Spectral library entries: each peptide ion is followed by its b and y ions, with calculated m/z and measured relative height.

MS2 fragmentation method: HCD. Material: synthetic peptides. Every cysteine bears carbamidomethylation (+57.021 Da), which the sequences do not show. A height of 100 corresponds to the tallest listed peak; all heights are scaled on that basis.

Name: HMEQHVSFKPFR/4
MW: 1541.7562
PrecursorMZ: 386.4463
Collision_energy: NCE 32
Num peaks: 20
175.119 38 y1
210.124 27 y3²⁺
269.107 21 b2
274.171 2 y4²⁺
322.187 39 y2
332.137 38 b5²⁺
381.671 10 b6²⁺
391.221 6 y6²⁺
398.149 8 b3
419.240 100 y3
425.187 22 b7²⁺
440.756 2 y7²⁺
509.285 2 y8²⁺
526.208 26 b4
547.335 9 y4
663.267 18 b5
694.404 4 y5
762.335 1 b6
781.436 9 y6
880.504 2 y7

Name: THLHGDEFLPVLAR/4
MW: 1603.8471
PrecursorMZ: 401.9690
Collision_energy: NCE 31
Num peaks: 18
175.119 37 y1
239.114 8 b2
245.132 1 b4²⁺
246.156 22 y2
278.184 24 y5²⁺
331.156 21 b6²⁺
352.198 4 b3
359.240 100 y3
395.678 48 b7²⁺
458.309 40 y4
469.212 47 b8²⁺
489.257 6 b4
525.754 12 b9²⁺
555.361 58 y5
661.305 10 b6
790.348 40 b7
937.416 39 b8
1050.500 5 b9

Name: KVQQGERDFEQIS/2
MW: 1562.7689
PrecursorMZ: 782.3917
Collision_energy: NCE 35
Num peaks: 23
106.050 7 y1
219.134 13 y2
228.171 17 b2
347.193 3 y3
356.229 11 b3
471.244 14 b8²⁺
484.288 3 b4
544.778 8 b9²⁺
609.299 54 b10²⁺
670.352 3 b6
673.328 100 b11²⁺
729.870 17 b12²⁺
826.453 3 b7
894.432 7 y7
941.480 13 b8
1023.474 4 y8
1080.496 23 y9
1088.548 4 b9
1208.554 13 y10
1217.591 28 b10
1336.613 17 y11
1345.650 10 b11
1435.681 8 y12

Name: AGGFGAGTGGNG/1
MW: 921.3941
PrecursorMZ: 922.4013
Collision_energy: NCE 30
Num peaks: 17
129.066 8 b2
190.082 22 y2
304.125 31 y4
333.156 27 b4
390.177 62 b5
405.173 37 y5
461.214 32 b6
462.194 100 y6
518.236 12 b7
533.231 45 y7
590.253 78 y8
619.283 24 b8
676.305 14 b9
733.326 17 b10
737.321 25 y9
794.343 32 y10
847.369 16 b11

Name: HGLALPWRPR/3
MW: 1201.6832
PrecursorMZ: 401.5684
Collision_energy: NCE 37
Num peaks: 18
175.119 52 y1
195.088 86 b2
214.640 2 y3²⁺
272.172 64 y2
307.680 3 y4²⁺
308.172 41 b3
356.206 100 y5²⁺
379.209 70 b4
412.748 23 y6²⁺
428.273 8 y3
448.267 20 y7²⁺
492.293 24 b5
504.809 20 y8²⁺
533.319 71 y9²⁺
614.352 17 y4
711.405 98 y5
824.489 9 y6
895.526 12 y7

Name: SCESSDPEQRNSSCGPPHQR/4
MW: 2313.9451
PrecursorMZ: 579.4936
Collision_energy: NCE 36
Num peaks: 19
175.119 11 y1
248.070 28 b2
303.178 9 y2
317.675 17 y5²⁺
346.185 8 y6²⁺
377.113 8 b3
440.236 10 y3
537.289 34 y4
550.590 40 y14³⁺
634.342 19 y5
648.305 6 y11²⁺
691.363 21 y6
712.334 21 y12²⁺
776.855 15 y13²⁺
825.382 100 y14²⁺
851.394 13 y7
882.895 5 y15²⁺
926.411 6 y16²⁺
938.426 5 y8

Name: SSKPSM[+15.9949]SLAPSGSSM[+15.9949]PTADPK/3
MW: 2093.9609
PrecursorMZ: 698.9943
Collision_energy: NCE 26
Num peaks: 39
147.113 3 y1
175.071 2 b2
244.166 77 y2
303.166 4 b3
317.647 2 b6²⁺
359.193 3 y3
361.163 6 b7²⁺
388.186 1 y7²⁺
417.705 7 b8²⁺
430.230 2 y4
453.223 7 b9²⁺
487.251 1 b5
501.750 2 b10²⁺
503.729 1 y10²⁺
545.266 2 b11²⁺
547.245 2 y11²⁺
573.777 2 b12²⁺
595.772 100 y12²⁺
617.293 1 b13²⁺
628.330 39 y6
631.290 15 y13²⁺
634.286 3 b6
721.319 16 b7
734.326 2 b15²⁺
775.365 8 y7
834.403 19 b8
862.398 8 y8
896.908 1 y18²⁺
905.440 61 b9
926.409 3 b19²⁺
949.430 6 y9
1006.451 12 y10
1089.525 2 b11
1093.483 13 y11
1146.546 3 b12
1190.536 42 y12
1233.578 2 b13
1261.573 4 y13
1467.645 3 b15

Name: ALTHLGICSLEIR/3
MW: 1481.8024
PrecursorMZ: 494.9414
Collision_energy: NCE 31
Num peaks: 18
175.119 35 y1
185.128 17 b2
288.203 62 y2
389.200 10 y6²⁺
417.246 85 y3
423.235 11 b4
530.330 46 y4
536.319 12 b5
593.341 62 b6
599.324 8 y10²⁺
617.362 100 y5
649.848 26 y11²⁺
706.425 38 b7
777.392 45 y6
866.455 7 b8
947.498 28 y8
953.487 7 b9
1060.582 23 y9

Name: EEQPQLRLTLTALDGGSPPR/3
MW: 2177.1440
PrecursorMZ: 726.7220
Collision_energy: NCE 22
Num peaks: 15
369.224 50 y3
456.257 12 y4
513.278 25 y5
570.299 62 y6
604.835 12 b10²⁺
655.359 25 b11²⁺
685.326 100 y7
690.878 38 b12²⁺
747.420 38 b13²⁺
798.410 50 y8
804.933 25 b14²⁺
869.448 25 y9
896.507 88 y17²⁺
905.471 25 b17²⁺
970.495 12 y10

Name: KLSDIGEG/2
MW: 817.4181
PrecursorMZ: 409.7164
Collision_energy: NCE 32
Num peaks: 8
205.082 4 y2
242.186 17 b2
262.103 7 y3
329.218 15 b3
444.245 100 b4
557.329 30 b5
614.351 61 b6
743.393 7 b7

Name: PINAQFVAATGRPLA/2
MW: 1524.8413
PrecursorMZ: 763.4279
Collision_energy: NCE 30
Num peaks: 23
203.139 3 y2
211.144 47 b2
300.192 13 y3
325.187 68 b3
396.224 40 b4
513.314 19 y5
524.283 34 b5
613.836 9 b12²⁺
614.362 32 y6
671.351 25 b6
685.399 49 y7
718.904 4 b14²⁺
756.436 100 y8
770.420 11 b7
841.457 4 b8
855.505 85 y9
1002.573 90 y10
1013.541 3 b10
1130.632 46 y11
1201.669 35 y12
1226.664 7 b12
1315.712 62 y13
1428.796 6 y14

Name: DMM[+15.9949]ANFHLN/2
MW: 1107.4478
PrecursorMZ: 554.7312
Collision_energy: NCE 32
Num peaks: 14
133.061 36 y1
246.145 21 y2
247.075 38 b2
383.204 78 y3
394.110 61 b3
431.697 15 y7²⁺
465.147 7 b4
488.704 3 b8²⁺
497.218 7 y8²⁺
530.272 35 y4
579.190 2 b5
644.315 43 y5
715.352 100 y6
862.388 47 y7